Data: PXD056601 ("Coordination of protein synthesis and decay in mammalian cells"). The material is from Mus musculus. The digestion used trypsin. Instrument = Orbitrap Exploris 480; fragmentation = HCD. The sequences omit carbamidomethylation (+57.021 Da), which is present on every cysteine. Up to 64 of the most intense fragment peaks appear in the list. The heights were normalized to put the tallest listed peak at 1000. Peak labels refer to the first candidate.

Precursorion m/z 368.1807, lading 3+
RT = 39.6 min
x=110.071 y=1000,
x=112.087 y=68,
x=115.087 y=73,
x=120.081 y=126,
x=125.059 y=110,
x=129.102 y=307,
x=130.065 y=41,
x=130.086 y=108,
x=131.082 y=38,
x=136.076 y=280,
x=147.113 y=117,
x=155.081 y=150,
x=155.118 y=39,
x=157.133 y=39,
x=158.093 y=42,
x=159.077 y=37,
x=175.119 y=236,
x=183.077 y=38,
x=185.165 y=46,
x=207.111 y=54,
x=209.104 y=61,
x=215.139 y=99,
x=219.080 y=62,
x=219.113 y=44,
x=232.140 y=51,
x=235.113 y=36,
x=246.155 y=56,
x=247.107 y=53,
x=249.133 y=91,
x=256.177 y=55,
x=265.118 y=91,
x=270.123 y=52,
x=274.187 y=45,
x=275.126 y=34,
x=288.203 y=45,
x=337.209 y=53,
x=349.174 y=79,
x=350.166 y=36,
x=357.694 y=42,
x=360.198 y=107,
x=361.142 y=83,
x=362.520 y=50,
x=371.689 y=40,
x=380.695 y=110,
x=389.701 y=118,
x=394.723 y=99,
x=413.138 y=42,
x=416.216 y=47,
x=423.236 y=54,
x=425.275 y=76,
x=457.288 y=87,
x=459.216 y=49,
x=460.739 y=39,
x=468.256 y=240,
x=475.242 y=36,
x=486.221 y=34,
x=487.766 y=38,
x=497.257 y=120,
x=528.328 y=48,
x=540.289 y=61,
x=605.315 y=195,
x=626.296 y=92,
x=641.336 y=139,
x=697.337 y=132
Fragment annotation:
y1	175.119
y2	232.140
y3	360.198
y4	497.257
y4(2+)	249.133
y5	626.296
y6	697.337
y6(2+)	349.174
y1-NH3	158.093
y8-H2O(2+)	486.221
a2	215.139
H immonium	110.071
R-NH3 immonium	112.087
Y immonium	136.076
Assignment: LEYAEHQGR
ID confidence: 0.99
Chemical formula: C47H71N15O16; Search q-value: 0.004; Neutral mass: 1101.520 Da; Order not shown by the fragments: L1-Y3